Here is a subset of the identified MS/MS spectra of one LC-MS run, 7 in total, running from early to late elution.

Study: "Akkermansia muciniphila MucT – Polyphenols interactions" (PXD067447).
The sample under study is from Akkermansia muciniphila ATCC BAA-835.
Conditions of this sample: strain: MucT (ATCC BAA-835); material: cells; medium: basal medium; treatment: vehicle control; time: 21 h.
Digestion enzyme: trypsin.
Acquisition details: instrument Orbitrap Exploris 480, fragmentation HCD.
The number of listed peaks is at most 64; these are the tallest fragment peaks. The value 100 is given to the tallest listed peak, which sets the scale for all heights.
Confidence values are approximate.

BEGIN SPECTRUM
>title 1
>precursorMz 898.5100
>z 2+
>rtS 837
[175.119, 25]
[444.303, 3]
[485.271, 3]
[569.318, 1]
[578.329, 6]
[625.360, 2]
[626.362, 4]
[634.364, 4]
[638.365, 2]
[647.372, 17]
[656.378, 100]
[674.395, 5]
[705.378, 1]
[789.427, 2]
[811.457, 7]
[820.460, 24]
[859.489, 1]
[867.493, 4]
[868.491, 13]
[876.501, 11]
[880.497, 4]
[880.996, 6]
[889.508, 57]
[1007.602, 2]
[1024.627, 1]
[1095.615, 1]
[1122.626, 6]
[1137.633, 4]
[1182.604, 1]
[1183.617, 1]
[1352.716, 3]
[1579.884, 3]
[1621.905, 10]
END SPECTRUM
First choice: AGKIDPVIGRDTEIRR - 0.90
Protein: Chaperone protein ClpB (clpB, B2UQD4)
Peaks accounted for: 175.119 y1+ | 444.303 y3+ | 485.271 b5+ | 638.365 internal-PVIGRD | 647.372 y11-H2O++ | 656.378 y11++ | 674.395 y5+ | 705.378 y12-NH3++ | 789.427 y6+ | 811.457 b15++ | 889.508 p-H2O++ | 1007.602 b10+ | 1122.626 b11+ | 1352.716 b13+ | 1621.905 b15+

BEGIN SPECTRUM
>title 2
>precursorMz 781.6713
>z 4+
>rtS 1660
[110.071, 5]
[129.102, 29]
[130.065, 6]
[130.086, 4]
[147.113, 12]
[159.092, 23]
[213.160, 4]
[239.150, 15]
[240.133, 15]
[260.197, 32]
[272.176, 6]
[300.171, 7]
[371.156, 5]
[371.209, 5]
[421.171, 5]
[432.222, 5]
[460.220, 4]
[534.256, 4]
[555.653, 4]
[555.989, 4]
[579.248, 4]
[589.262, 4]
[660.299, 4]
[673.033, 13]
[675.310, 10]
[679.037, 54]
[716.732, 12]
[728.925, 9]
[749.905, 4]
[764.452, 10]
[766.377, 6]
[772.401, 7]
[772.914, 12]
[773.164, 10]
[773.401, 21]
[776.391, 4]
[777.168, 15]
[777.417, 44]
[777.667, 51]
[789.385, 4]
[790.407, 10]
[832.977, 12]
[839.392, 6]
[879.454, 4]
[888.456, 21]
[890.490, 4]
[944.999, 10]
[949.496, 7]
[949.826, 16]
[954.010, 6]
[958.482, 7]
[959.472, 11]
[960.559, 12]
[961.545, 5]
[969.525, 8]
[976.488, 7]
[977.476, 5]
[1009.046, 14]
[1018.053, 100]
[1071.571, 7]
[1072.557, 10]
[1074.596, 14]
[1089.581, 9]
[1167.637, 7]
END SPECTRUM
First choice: QKGYEALWLPGTDHAGIATQVRVEKDLK - 0.90
Protein: Valine--tRNA ligase (valS, B2UMS7)
Peaks accounted for: 110.071 imm(H) | 129.102 y1-H2O+ | 130.086 y1-NH3+ | 147.113 y1+ | 159.092 imm(W) | 239.150 b2-H2O+ | 240.133 b2-NH3+ | 260.197 y2+ | 272.176 internal-LW-CO | 300.171 internal-LW | 371.156 internal-PGTD | 371.209 internal-ALW | 421.171 internal-GYEA | 460.220 b4-NH3+ | 555.653 y15+++ | 555.989 y15+++ iso1 | 589.262 b5-NH3+ | 660.299 b6-NH3+ | 679.037 y19+++ | 716.732 y20+++ | 728.925 y13++ | 764.452 y14++ | 772.401 b7-H2O+ | 777.168 p-H2O++++ | 777.417 p-NH3++++ | 777.667 p-NH3++++ iso1 | 790.407 b7+ | 832.977 y15++ | 890.490 y16++ | 958.482 b8-H2O+ | 959.472 b8-NH3+ | 969.525 y18++ | 976.488 b8+ | 1009.046 y19-H2O++ | 1018.053 y19++ | 1071.571 b9-H2O+ | 1072.557 b9-NH3+ | 1074.596 y20++ | 1089.581 b9+ | 1167.637 y21++

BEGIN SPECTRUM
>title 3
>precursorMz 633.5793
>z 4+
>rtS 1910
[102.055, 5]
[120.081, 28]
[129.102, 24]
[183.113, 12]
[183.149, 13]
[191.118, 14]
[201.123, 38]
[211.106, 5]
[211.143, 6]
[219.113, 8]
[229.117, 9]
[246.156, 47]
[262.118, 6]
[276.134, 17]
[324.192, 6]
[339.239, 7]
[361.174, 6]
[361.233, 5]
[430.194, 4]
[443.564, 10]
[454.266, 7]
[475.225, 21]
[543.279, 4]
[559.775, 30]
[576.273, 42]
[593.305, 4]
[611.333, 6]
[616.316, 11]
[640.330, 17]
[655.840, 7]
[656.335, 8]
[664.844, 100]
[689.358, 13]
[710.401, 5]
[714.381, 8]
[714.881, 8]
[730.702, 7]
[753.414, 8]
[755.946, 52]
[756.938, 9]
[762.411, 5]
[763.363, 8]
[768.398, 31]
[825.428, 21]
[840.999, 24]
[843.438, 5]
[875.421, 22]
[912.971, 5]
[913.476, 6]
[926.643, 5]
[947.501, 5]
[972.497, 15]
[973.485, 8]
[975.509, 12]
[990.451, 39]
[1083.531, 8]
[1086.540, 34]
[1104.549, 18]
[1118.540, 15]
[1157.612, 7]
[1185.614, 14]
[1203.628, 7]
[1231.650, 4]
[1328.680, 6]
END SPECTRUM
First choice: EVLMRVDFNVPLKDGEITNDAR - 0.99
Protein: Phosphoglycerate kinase (pgk, B2UKW8)
Peaks accounted for: 102.055 a1+ | 120.081 imm(F) | 183.149 internal-PL-CO | 201.123 a2+ | 211.106 b2-H2O+ | 211.143 internal-PL | 229.117 b2+ | 246.156 y2+ | 262.118 internal-FN | 324.192 b3-H2O+ | 339.239 internal-PLK | 430.194 internal-KDGE | 443.564 y12+++ | 454.266 internal-PLKD | 475.225 y4+ | 559.775 y10++ | 576.273 y5+ | 593.305 b10-H2O++ | 611.333 b5-H2O+ | 616.316 y11++ | 640.330 internal-PLKDGE | 655.840 y12-H2O++ | 656.335 y12-NH3++ | 664.844 y12++ | 689.358 y6+ | 710.401 b6-H2O+ | 714.381 y13++ | 714.881 y13++ iso1 | 730.702 y19+++ | 768.398 y20+++ | 825.428 b7-H2O+ | 843.438 b7+ | 875.421 y8+ | 912.971 b16-H2O++ | 913.476 b16-H2O++ iso1 | 972.497 b8-H2O+ | 973.485 b8-NH3+ | 990.451 y9+ | 1086.540 b9-H2O+ | 1104.549 b9+ | 1118.540 y10+ | 1185.614 b10-H2O+ | 1203.628 b10+ | 1328.680 y12+

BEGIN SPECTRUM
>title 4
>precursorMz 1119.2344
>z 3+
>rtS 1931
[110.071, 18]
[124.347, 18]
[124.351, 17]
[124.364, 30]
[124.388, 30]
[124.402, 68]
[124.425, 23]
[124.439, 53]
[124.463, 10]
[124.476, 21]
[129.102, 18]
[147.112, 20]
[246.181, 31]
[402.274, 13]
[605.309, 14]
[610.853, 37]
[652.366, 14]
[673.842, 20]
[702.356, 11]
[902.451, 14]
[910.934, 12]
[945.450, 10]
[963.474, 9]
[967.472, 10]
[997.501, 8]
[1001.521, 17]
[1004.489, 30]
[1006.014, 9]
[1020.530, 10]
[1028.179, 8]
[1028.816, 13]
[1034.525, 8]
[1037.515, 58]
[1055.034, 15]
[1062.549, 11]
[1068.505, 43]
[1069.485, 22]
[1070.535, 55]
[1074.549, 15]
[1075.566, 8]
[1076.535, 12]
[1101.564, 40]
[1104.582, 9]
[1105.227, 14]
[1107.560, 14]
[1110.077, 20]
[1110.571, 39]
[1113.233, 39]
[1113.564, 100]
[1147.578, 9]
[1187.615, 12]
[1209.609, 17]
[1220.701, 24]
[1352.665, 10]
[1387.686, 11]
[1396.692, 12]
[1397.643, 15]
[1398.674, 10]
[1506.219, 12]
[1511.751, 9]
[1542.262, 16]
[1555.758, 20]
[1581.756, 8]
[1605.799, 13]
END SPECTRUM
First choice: HGEAARMPLVFHGGSGSELSDIREAVSYGVVK - 0.90
Protein: Fructose-bisphosphate aldolase (Amuc_0721, B2UQ23)
Peaks accounted for: 110.071 imm(H) | 129.102 y1-H2O+ | 147.112 y1+ | 246.181 y2+ | 402.274 y4+ | 605.309 b11++ | 610.853 y11++ | 652.366 y6+ | 673.842 b12++ | 702.356 b13++ | 910.934 b18++ | 963.474 b9+ | 967.472 b19++ | 1062.549 b10+ | 1068.505 b21++ | 1113.233 p-H2O+++ | 1113.564 p-NH3+++ | 1147.578 y22++ | 1209.609 b11+ | 1220.701 y11+ | 1352.665 b26++ | 1387.686 b27-NH3++ | 1506.219 b29++ | 1555.758 b30++

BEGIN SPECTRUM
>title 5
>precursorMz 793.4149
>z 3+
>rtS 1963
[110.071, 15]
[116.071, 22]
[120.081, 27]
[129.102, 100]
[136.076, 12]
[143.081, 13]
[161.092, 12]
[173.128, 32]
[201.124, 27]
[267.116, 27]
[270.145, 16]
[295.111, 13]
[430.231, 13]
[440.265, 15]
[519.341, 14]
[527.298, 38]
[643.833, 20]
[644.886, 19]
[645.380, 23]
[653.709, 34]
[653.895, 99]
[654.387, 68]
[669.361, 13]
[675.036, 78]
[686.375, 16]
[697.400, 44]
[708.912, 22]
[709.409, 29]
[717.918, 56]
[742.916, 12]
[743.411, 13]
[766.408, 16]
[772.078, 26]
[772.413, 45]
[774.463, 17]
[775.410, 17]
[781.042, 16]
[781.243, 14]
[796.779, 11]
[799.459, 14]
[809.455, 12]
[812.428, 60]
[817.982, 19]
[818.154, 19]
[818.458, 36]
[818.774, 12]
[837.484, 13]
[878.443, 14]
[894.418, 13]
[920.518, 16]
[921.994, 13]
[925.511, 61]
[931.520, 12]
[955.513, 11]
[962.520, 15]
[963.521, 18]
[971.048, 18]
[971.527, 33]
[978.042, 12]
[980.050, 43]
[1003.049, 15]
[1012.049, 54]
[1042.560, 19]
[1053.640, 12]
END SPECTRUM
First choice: M(ox)FEDNKLLGNFKLDGISPAPR - 0.99
Protein: Chaperone protein DnaK (dnaK, B2UKV6)
Peaks accounted for: 120.081 imm(F) | 267.116 a2+ | 295.111 b2+ | 440.265 y4+ | 527.298 y5+ | 686.375 y13++ | 697.400 y7+ | 742.916 y14++ | 743.411 y14++ iso1 | 772.078 p-CH4SO+++ | 772.413 p-CH4SO+++ iso1 | 799.459 y15++ | 812.428 y8+ | 925.511 y9+ | 978.042 y18++ | 1042.560 y19++

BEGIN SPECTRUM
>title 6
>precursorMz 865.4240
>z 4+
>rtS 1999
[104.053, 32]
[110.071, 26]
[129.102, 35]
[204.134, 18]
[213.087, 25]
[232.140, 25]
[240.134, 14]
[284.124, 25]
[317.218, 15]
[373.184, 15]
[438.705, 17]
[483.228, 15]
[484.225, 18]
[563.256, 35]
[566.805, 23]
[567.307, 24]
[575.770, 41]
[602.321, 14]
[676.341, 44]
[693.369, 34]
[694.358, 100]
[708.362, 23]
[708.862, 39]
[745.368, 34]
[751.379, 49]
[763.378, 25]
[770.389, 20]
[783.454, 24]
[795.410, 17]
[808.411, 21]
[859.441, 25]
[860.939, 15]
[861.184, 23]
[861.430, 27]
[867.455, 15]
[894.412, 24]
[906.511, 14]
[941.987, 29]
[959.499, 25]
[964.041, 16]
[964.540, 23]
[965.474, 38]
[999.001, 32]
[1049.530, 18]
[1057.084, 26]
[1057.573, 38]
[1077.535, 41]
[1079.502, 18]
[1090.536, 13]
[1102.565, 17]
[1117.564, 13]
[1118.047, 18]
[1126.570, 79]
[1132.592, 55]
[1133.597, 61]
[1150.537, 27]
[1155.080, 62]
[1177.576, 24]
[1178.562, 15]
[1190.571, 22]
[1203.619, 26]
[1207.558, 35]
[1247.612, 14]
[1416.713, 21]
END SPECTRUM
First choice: HDGPGVLSMANAGPGTNGSQFFITHVATPHLDGR - 0.90
Protein: Peptidyl-prolyl cis-trans isomerase (Amuc_0949, B2UQP6)
Peaks accounted for: 104.053 imm(M) | 110.071 imm(H) | 232.140 y2+ | 373.184 b8-H2O++ | 438.705 b9-H2O++ | 483.228 b10++ | 563.256 b6+ | 575.770 b12++ | 602.321 y11++ | 676.341 b7+ | 694.358 y6+ | 745.368 b8-H2O+ | 751.379 y21+++ | 763.378 b8+ | 770.389 y22+++ | 795.410 y7+ | 860.939 y15-H2O++ | 861.430 y15-NH3++ | 894.412 b9+ | 941.987 y17++ | 999.001 y18++ | 1049.530 y19++ | 1079.502 b11+ | 1102.565 y10+ | 1117.564 y21-H2O++ | 1118.047 y21-NH3++ | 1126.570 y21++ | 1150.537 b12+ | 1155.080 y22++ | 1190.571 y23++ | 1203.619 y11+ | 1207.558 b13+ | 1247.612 y24++

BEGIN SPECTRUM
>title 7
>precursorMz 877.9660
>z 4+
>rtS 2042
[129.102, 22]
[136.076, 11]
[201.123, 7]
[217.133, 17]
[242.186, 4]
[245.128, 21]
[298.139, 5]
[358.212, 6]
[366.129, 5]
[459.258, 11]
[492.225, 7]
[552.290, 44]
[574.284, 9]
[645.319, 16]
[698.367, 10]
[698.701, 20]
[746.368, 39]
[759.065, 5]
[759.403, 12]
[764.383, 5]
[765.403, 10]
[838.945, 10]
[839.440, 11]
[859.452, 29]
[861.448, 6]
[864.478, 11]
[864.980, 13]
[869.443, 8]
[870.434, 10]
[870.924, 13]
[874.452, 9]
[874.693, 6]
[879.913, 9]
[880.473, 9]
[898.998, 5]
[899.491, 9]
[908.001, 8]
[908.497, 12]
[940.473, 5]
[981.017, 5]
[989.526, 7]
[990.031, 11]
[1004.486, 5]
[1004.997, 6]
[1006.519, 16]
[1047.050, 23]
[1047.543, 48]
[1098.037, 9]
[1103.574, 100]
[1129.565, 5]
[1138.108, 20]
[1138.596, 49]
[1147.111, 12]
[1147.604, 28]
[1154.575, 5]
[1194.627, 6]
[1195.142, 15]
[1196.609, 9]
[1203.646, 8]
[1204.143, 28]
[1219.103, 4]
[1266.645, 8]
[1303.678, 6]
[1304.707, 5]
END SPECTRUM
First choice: IKEEAEKAKIALSSTQSYDISLPFITADASGPK - 0.90
Protein: Chaperone protein DnaK (dnaK, B2UKV6)
Peaks accounted for: 129.102 y1-H2O+ | 136.076 imm(Y) | 201.123 internal-LS | 217.133 internal-PF-CO | 242.186 b2+ | 245.128 internal-PF | 358.212 internal-LPF | 366.129 internal-SYD | 459.258 y5+ | 552.290 y11++ | 574.284 y6+ | 645.319 y7+ | 698.367 b19+++ | 698.701 b19+++ iso1 | 746.368 y8+ | 838.945 y16-H2O++ | 839.440 y16-H2O++ iso1 | 859.452 y9+ | 864.478 b16++ | 864.980 b16++ iso1 | 898.998 b17-H2O++ | 899.491 b8+ | 908.001 b17++ | 908.497 b17++ iso1 | 981.017 b18-NH3++ | 989.526 b18++ | 990.031 b18++ iso1 | 1006.519 y10+ | 1047.050 b19++ | 1047.543 b19++ iso1 | 1103.574 y11+ | 1138.108 b21-H2O++ | 1138.596 b21-NH3++ | 1147.111 b21++ | 1147.604 b21++ iso1 | 1194.627 b22-H2O++ | 1195.142 b22-NH3++ | 1203.646 b22++ | 1303.678 y13+